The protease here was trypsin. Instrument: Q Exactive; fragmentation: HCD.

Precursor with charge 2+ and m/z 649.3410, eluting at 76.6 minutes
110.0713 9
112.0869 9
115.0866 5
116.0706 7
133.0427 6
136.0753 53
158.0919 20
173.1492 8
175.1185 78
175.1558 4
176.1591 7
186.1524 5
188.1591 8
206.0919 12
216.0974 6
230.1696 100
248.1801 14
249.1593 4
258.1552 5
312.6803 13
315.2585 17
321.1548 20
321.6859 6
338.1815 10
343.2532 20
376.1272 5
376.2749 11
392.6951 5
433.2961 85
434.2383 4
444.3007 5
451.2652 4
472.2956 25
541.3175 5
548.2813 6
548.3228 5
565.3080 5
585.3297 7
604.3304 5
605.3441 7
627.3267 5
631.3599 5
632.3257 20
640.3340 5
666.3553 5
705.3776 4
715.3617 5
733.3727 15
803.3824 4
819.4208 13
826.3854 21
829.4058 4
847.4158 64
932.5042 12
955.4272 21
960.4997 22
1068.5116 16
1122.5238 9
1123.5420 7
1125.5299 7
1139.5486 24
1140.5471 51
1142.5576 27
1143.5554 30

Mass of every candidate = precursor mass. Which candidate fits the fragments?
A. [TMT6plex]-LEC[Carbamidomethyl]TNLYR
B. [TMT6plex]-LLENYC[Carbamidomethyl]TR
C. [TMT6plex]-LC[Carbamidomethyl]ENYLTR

Answer: A, [TMT6plex]-LEC[Carbamidomethyl]TNLYR. b and y ions matched to peaks: 13 for A, 3 for B and 5 for C.

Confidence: 0.99
Peak identities: 112.09 imm(R-NH3), 133.04 imm(C(cam)), 136.08 imm(Y), 158.09 y1-NH3+, 175.12 y1+, 216.10 internal TN, 230.17 cleaved tag, 315.26 a1+, 321.15 y2-NH3+, 338.18 y2+, 343.25 b1+, 376.13 internal C[Carbamidomethyl]TN, 434.24 y3-NH3+, 444.30 a2+, 451.27 y3+, 472.30 b2+, 548.28 y4-NH3+, 565.31 y4+, 604.33 a3+, 632.33 b3+, 640.33 precursor-H2O++, 666.36 y5+, 705.38 a4+, 715.36 b4-H2O+, 733.37 b4+, 819.42 a5+, 826.39 y6+, 829.41 b5-H2O+, 847.42 b5+, 932.50 a6+, 955.43 y7+, 960.50 b6+